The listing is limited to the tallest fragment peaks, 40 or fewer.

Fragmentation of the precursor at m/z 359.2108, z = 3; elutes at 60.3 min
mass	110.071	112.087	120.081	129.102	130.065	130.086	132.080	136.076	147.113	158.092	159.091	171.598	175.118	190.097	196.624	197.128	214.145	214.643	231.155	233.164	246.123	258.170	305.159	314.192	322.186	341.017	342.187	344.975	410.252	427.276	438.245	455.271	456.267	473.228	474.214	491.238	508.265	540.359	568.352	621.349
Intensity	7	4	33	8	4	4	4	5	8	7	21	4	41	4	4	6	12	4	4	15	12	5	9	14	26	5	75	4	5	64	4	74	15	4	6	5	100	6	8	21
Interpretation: RGQILWFR 99%
Matched intensity: 80%; Cleavages seen: 5 of 7; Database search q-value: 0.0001; Neutral mass: 1074.611 Da; Residues whose order the peaks leave open: R1-Q3
Assignments: 508.265 (y3), 342.187 (b3), 455.271 (b4), 427.276 (a4), 175.118 (y1), 120.081 (Imm-F), 322.186 (y2), 621.349 (y4), 159.091 (Imm-W), 314.192 (a3), 246.123 (y3-NH3²⁺), 305.159 (y2-NH3), 568.352 (b5), 158.092 (y1-NH3), 540.359 (a5), 491.238 (y3-NH3), 112.087 (Imm-R-NH3), 438.245 (b4-NH3), 171.598 (b3²⁺)

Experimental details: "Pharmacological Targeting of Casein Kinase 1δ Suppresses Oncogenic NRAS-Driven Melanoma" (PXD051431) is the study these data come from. The sample was taken from Homo sapiens. The study asks how oncogenic NRAS Q61 mutants are stabilised in melanoma and identifies CK1δ and the deubiquitinase USP46 as regulators. Tandem affinity purification coupled to mass spectrometry was used to find interactors of FLAG-S-tagged NRAS Q61R and USP46, compared with an empty vector control, in melanoma cells. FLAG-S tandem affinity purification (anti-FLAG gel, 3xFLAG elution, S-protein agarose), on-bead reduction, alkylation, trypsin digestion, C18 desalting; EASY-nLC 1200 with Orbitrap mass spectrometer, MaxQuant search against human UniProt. Conditions of this sample: material: cells; treatment: bait: FLAG-S-USP46; extract: tandem affinity purification (anti-FLAG then S-protein). Proteolysis: trypsin. The instrument in this experiment was Q Exactive; ions were fragmented by HCD.